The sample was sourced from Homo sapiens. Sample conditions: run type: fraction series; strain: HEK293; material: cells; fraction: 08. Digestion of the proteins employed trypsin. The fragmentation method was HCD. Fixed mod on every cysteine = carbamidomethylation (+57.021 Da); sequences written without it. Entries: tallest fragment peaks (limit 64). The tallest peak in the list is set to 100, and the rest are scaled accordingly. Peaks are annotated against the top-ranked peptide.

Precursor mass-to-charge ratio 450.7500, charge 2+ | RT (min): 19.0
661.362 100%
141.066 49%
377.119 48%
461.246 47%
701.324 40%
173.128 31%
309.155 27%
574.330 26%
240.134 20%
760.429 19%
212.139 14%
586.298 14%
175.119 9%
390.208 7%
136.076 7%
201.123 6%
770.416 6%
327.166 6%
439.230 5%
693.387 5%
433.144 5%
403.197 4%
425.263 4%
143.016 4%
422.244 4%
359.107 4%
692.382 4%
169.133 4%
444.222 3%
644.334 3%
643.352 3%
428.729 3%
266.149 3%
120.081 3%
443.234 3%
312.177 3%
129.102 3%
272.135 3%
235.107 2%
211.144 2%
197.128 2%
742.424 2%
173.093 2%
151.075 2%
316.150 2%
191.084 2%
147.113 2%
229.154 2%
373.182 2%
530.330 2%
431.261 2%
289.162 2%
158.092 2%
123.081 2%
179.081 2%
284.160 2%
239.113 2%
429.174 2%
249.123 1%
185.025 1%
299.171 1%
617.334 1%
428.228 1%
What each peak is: 175.119 y1; 289.162 y2; 390.208 y3; 461.246 y4; 574.330 y5; 661.362 y6; 760.429 y7; 141.066 b1; 240.134 b2; 327.166 b3; 158.092 y1-17; 272.135 y2-17; 373.182 y3-17; 443.234 y4-18; 444.222 y4-17; 643.352 y6-18; 644.334 y6-17; 742.424 y7-18; 309.155 b3-18; 212.139 a2; 299.171 a3; 173.093 AT internal; 173.128 SI-28 internal; 201.123 SI internal
Peptide: [Carbamyl]-PVSIATNR, high
Mods: carbamylation on the N-terminus | Molecular formula: C37H65N13O13 | Theoretical neutral mass: 899.4825 Da | Precursor mass error: +3.3 ppm | Measured neutral mass: 899.485 Da | Order taken from the database: none